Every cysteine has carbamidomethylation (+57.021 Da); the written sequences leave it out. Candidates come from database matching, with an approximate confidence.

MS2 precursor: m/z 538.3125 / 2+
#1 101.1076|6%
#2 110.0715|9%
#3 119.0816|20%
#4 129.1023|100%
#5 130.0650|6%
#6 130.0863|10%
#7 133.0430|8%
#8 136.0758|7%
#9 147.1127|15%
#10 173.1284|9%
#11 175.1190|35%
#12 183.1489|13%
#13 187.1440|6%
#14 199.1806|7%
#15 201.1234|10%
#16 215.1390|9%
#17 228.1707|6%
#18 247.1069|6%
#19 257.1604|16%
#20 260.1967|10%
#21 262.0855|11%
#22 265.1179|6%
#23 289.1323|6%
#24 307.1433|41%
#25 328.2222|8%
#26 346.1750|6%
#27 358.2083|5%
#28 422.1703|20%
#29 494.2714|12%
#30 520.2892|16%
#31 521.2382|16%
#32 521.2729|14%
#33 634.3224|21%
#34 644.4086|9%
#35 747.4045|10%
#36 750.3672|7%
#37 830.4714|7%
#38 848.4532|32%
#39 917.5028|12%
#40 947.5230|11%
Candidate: KVTIIVDCK
Conf.: very strong
Elemental formula: C47H86N12O14S | Theoretical neutral mass: 1074.6107 Da | Share of listed intensity explained: 54% | Bond coverage: 8 of 8 | Observed mass: 1074.610 Da
Identified fragments: 101.1076 a1, 129.1023 y1-H2O, 130.0863 y1-NH3, 133.0430 C(cam) immonium, 147.1127 y1, 228.1707 b2, 289.1323 y2-H2O, 307.1433 y2, 328.2222 internal-TII, 422.1703 y3, 521.2382 y4, 634.3224 y5, 747.4045 y6, 848.4532 y7, 947.5230 y8

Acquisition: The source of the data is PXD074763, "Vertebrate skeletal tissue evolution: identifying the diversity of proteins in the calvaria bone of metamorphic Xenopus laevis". In terms of species, the sample is from Xenopus laevis. Conditions of this sample: material: calvaria bone (frontoparietal); time: stage NF60 (metamorphic tadpole). Protein cleavage by trypsin. Spectra were recorded on Q Exactive HF-X using HCD fragmentation.